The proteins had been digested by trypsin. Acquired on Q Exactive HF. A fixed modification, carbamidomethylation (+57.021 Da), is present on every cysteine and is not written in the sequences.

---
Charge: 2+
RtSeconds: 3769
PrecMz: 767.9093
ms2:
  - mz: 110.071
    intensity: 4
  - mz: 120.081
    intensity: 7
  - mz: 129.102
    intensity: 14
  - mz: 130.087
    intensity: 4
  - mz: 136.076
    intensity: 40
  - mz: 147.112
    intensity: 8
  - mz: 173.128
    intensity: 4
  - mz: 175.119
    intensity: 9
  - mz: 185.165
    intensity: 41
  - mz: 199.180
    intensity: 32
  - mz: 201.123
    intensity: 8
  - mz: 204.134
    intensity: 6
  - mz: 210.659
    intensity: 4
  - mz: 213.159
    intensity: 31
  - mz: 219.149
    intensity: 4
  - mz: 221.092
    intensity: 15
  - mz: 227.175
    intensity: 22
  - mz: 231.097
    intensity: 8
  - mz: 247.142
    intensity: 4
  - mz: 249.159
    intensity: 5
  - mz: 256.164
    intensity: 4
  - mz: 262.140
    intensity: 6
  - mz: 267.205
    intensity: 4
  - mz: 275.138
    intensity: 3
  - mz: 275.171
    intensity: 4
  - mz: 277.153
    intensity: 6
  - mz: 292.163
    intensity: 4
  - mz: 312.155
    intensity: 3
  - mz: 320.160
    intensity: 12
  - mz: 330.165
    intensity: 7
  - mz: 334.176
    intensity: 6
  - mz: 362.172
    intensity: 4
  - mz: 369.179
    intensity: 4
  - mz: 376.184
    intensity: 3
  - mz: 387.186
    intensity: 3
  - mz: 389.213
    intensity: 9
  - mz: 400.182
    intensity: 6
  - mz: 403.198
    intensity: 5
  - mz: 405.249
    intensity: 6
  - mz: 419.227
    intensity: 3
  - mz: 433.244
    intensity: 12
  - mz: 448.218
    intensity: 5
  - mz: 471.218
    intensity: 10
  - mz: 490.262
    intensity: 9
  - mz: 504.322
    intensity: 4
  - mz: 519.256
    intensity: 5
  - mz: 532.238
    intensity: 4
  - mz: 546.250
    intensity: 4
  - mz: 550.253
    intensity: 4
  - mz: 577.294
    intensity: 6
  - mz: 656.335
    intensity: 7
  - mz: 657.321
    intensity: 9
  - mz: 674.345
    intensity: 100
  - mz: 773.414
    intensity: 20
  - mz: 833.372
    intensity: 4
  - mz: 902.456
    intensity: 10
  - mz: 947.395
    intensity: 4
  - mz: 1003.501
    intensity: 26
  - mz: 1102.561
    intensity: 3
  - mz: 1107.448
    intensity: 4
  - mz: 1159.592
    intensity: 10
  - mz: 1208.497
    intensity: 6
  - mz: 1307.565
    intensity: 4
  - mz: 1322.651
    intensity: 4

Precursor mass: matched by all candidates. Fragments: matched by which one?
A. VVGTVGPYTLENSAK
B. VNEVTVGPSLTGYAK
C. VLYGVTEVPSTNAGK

VLYGVTEVPSTNAGK, candidate C.

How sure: 0.99
Peak assignments: 129.102: y1-H2O, 130.087: y1-NH3, 136.076: imm. Y, 147.112: y1, 173.128: internal VT-CO, 185.165: a2, 201.123: internal VT, 204.134: y2, 213.159: b2, 221.092: internal YG, 231.097: internal TE, 249.159: internal LY-CO, 275.171: y3, 277.153: internal LY, 312.155: internal VTE-H2O, 320.160: internal YGV, 330.165: internal VTE, 334.176: internal LYG, 387.186: internal GVTE, 389.213: y4, 400.182: internal PSTN, 405.249: a4, 433.244: b4, 471.218: internal PSTNA, 490.262: y5, 577.294: y6, 656.335: y7-H2O, 657.321: y7-NH3, 674.345: y7, 773.414: y8, 902.456: y9, 1003.501: y10, 1102.561: y11, 1159.592: y12, 1322.651: y13